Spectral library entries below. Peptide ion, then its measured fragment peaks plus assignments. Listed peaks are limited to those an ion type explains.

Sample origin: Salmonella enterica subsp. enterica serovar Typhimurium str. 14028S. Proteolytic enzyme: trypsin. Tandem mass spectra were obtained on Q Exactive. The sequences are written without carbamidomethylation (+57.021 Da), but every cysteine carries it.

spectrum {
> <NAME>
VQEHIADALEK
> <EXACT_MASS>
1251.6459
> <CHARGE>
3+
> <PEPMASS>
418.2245
# m/z | INTENSITY | ion
101.072 | 13 | imm. Q
102.055 | 21 | imm. E
110.072 | 49 | imm. H
129.102 | 59 | y1-H2O
130.087 | 58 | y1-NH3
147.113 | 45 | y1
258.146 | 27 | y2-H2O
276.157 | 15 | y2
380.192 | 14 | internal-EHI
448.745 | 22 | y8++
460.277 | 19 | y4
494.240 | 20 | b4
568.293 | 50 | y10-H2O++
568.787 | 100 | y10-NH3++
577.284 | 40 | y10++
646.337 | 49 | y6
759.422 | 37 | y7
896.475 | 28 | y8
}
Match probability: 99%

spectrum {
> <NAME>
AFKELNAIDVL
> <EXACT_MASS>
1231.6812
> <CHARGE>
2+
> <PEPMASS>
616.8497
# m/z | INTENSITY | ion
86.097 | 69 | imm. L/I
120.081 | 22 | imm. F
132.102 | 18 | y1
187.108 | 44 | internal-DV-CO
191.118 | 26 | a2
215.103 | 23 | internal-DV
219.113 | 10 | b2
229.119 | 9 | internal-ID
231.170 | 31 | y2
300.153 | 7 | internal-AID
329.197 | 5 | b3-H2O
346.199 | 9 | y3
347.211 | 6 | b3
387.711 | 6 | b7++
414.199 | 8 | internal-NAID
458.243 | 10 | b4-H2O
476.250 | 14 | b4
501.764 | 9 | b9++
589.331 | 28 | b5
686.341 | 11 | b6-NH3
703.371 | 20 | b6
757.379 | 16 | b7-NH3
774.413 | 78 | b7
887.494 | 12 | b8
1002.530 | 100 | b9
}
Match probability: 99%

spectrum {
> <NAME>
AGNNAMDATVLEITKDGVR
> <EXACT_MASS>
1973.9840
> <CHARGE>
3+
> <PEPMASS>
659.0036
# m/z | INTENSITY | ion
331.211 | 12 | y3
340.125 | 10 | b4-NH3
615.857 | 8 | y11++
675.378 | 14 | y6
866.951 | 11 | y16++
917.508 | 23 | y8
1030.590 | 31 | y9
1129.655 | 8 | y10
1301.740 | 17 | y12
1416.769 | 75 | y13
1547.809 | 100 | y14
1618.844 | 52 | y15
1828.911 | 11 | y17-H2O
}
Match probability: 99%